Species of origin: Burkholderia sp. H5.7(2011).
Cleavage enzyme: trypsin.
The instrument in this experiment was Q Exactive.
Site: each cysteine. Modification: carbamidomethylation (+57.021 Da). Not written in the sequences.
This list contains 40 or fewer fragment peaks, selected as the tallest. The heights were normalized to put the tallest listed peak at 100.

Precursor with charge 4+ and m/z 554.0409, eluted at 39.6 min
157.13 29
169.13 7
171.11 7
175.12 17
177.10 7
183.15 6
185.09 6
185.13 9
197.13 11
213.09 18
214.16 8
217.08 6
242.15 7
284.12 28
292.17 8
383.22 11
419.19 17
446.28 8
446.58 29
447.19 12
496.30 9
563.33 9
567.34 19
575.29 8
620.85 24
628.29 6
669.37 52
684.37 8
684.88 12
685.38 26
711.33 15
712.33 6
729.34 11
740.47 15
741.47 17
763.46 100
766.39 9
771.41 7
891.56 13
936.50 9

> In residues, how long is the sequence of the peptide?
20 residues long.

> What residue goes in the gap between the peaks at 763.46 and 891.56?
Gap: 128.10 | Match: lysine (K) | Residue mass: 128.09

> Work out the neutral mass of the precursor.
2212.134 Da, the result of (m/z minus 1.00728) times 4.

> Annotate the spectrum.
175.12 y1, 383.22 y3, 496.30 y4, 567.34 y5, 763.46 y7, 891.56 y8, 446.28 y8++, 563.33 y10++, 620.85 y11++, 669.37 y12++, 446.58 y12+++, 771.41 y14++, 242.15 b2, 729.34 b7, 711.33 b7-H2O, 214.16 a2, 157.13 internal AL-CO, 169.13 internal PV-CO, 171.11 internal VA, 185.09 internal PD-CO, 185.13 internal AL, 197.13 internal PV, 213.09 internal PD, 217.08 internal SE, 284.12 internal PDA, 292.17 internal YK, 447.19 internal PDAY, 575.29 internal PDAYK

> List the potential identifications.
QLVDSEGFPDAYKPVALAHR (prob. 0.99)

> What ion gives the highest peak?
Ion: y7. m/z: 763.46. Corresponds to the last 7 residues (PVALAHR), charge 1+.